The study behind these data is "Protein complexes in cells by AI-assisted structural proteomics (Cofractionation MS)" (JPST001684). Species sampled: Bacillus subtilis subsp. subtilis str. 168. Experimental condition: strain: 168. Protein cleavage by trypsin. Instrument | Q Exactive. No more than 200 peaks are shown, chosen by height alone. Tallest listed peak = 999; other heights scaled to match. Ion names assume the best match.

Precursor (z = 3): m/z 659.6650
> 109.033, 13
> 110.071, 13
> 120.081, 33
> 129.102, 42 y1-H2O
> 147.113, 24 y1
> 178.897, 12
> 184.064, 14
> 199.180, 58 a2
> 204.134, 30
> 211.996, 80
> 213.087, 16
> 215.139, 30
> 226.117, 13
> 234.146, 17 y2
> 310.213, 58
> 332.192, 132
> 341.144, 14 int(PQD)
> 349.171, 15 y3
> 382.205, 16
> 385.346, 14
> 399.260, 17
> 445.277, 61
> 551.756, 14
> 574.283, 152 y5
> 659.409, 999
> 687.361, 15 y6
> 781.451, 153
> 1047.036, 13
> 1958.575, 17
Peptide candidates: {"LLDGNYPDTTSLIPQDSK": 0.90}
Precursor error: -0.3 ppm
Cleavages seen: 5 of 17
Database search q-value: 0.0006
Taxon: Bacillus subtilis
Precursor neutral mass: 1975.973 Da
Order not fixed by the main ion series: L1-L12, P14-Q15